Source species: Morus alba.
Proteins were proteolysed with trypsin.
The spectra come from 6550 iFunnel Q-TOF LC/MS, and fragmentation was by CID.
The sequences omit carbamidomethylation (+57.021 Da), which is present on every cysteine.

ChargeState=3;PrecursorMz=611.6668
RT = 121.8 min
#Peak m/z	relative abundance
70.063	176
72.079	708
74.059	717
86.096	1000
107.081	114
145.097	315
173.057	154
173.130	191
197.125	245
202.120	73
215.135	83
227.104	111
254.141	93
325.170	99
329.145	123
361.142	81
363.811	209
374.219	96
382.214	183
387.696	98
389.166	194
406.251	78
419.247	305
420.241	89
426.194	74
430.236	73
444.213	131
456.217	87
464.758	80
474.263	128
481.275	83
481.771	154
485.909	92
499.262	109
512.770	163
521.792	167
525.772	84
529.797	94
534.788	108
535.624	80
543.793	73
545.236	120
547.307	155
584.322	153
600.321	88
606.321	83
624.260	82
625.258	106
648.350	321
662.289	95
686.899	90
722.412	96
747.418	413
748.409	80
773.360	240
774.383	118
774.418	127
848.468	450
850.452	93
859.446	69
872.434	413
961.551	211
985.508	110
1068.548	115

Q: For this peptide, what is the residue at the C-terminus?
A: R, that is, arginine.

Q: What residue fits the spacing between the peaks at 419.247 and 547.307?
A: The step is 128.060; glutamine (Q) has residue mass 128.059 and matches it.

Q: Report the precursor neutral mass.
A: It is 1831.979 Da, since (m/z − 1.00728) × 3 gives that value.

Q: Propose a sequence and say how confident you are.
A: DGVTATDLVLTVTQMLR (0.99)

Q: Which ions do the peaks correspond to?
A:
86.096,imm L/I
74.059,imm T
72.079,imm V
848.468,y7
747.418,y6
872.434,b9
648.350,y5
419.247,y3
773.360,b8
961.551,y8
389.166,int. TATD
547.307,y4
173.057,b2
444.213,b5
1068.548,b11-18
985.508,b10
374.219,y6^2+
722.412,y13-17^2+
481.275,y8^2+
426.194,b5-18

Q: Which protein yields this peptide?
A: Aconitate hydratase (L484_000372, W9SNJ9, Morus notabilis), residues 154 to 170.

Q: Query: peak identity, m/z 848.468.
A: mz=848.468; ion=y7; description=the last 7 residues (TVTQMLR), charge 1+

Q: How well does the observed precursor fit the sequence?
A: The m/z calculates to 611.6644, so the error is +3.9 ppm.

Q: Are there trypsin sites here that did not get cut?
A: It has none.